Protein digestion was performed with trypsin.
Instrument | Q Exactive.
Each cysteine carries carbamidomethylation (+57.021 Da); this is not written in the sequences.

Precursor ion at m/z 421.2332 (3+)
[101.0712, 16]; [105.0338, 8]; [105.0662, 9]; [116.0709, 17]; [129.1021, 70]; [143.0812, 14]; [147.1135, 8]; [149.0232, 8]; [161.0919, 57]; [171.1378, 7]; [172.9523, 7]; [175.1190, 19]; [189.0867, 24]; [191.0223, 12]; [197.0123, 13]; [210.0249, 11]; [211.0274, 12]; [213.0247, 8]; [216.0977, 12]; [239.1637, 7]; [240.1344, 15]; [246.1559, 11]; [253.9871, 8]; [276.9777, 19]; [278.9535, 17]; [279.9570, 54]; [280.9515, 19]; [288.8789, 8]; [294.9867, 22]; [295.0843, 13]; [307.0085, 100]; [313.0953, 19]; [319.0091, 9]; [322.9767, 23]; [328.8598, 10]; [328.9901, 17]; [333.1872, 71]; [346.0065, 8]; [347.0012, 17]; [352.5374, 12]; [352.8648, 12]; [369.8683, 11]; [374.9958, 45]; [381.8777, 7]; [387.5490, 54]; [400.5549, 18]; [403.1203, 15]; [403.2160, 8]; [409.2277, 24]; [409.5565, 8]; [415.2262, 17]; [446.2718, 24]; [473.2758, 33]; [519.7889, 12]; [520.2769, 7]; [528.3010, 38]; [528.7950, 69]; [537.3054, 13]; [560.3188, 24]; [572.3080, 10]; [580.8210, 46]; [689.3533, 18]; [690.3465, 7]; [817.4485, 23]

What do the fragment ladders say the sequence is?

From precursor m/z 421.2332 and charge 3+, the neutral mass comes to 1260.678 Da.

y series from the C-terminal end, starting value H2O + H+ (19.018):
y1 175.1190: +156.1012 = R
y2 246.1559: +71.0369 = A
y3 333.1872: +87.0313 = S
y4 446.2718: +113.0846 = L/I
y5 560.3188: +114.0470 = N
y6 689.3533: +129.0345 = E
y7 817.4485: +128.0952 = K
What remains between the final y ion and the whole peptide (MH+)? 444.24 = a gap, left open

Together the steps give [444.24]KENLSAR, with each open stretch written as its mass. Each L may be isoleucine.

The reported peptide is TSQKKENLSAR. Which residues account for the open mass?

TSQK accounts for the 444.24 gap (calc. 444.233).
Whole peptide: calculated 1260.679 Da, measured 1260.678.

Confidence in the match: secure
Identified fragments:
| m/z | ion |
|---|---|
| 175.1190 | y1+ |
| 246.1559 | y2+ |
| 333.1872 | y3+ |
| 446.2718 | y4+ |
| 560.3188 | y5+ |
| 689.3533 | y6+ |
| 817.4485 | y7+ |
| 409.2277 | y7++ |
| 473.2758 | y8++ |
| 537.3054 | y9++ |
| 580.8210 | y10++ |
| 387.5490 | y10+++ |
| 189.0867 | b2+ |
| 528.3010 | y9-H2O++ |
| 528.7950 | y9-NH3++ |
| 572.3080 | y10-NH3++ |
| 161.0919 | a2+ |
| 415.2262 | precursor-H2O+++ |
| 101.0712 | imm. Q |